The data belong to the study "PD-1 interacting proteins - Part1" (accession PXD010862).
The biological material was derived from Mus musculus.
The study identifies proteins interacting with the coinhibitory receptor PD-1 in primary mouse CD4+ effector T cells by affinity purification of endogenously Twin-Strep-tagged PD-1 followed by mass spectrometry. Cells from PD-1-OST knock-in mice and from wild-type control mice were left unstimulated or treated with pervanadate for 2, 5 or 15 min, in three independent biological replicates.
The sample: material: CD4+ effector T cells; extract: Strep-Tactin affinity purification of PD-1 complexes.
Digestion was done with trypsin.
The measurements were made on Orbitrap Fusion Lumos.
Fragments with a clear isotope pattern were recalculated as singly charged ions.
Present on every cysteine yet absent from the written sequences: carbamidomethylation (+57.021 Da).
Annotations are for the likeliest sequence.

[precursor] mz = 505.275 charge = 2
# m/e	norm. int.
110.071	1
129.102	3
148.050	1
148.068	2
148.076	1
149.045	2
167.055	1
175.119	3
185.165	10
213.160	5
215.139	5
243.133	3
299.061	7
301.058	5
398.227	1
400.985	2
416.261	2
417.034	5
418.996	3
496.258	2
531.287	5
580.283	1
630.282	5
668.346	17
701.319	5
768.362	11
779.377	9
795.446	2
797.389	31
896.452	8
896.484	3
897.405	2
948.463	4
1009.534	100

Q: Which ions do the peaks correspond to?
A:
* 175.119 = y1 +R
* 416.261 = y3 +QL
* 531.287 = y4 +D
* 668.346 = y5 +H
* 797.389 = y6 +E
* 896.452 = y7 +V
* 213.160 = b2 +LV
* 779.377 = y6-H2O
* 185.165 = a2
* 1009.534 = prec
* 110.071 = Imm-H

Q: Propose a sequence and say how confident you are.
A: LVEHDQLR
Assignment confidence: almost certain, 99%

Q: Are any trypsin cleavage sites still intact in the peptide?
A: No site was missed.

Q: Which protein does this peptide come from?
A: Antigen peptide transporter 2 (Tap2, P36371), residues 679 to 686.

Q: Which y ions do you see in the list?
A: y1, y3, y4, y5, y6 and y7.